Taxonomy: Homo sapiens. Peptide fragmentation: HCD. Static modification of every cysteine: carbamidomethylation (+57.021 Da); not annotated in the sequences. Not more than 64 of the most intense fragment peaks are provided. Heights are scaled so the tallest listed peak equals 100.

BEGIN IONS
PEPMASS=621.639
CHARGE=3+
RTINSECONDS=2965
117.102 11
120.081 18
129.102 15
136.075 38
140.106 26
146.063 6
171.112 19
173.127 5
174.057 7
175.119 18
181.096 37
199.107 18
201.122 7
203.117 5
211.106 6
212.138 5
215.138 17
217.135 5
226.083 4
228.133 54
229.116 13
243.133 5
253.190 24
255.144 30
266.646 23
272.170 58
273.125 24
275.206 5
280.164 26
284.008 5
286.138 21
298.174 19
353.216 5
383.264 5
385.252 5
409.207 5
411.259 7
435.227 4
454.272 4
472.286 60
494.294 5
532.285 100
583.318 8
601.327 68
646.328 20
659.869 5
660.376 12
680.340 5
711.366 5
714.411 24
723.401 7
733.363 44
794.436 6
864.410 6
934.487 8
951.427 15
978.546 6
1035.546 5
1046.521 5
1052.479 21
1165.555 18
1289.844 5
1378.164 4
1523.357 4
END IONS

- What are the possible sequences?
  [Acetyl]-MVQPTVITSMSNPYPR
Estimated confidence: 99%

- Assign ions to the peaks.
  136.075	Imm-Y
146.063	a_1
171.112	int(PT-28)
173.127	int(TV-28)
174.057	b_1
175.119	y_1
181.096	int(PT-18)
199.107	int(PT)
201.122	int(TV)
215.138	int(IT)
228.133	int(VQ)
255.144	y_2-17
266.646	y_4(2+)
272.170	y_2
273.125	b_2
280.164	int(PTV-18)
298.174	int(PTV)
411.259	int(PTVI)
532.285	y_4
646.328	y_5
680.340	b_6-18
733.363	y_6
951.427	y_8
1052.479	y_9
1165.555	y_10

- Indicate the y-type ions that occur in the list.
  y1, y2, y4, y5, y6, y8, y9 and y10.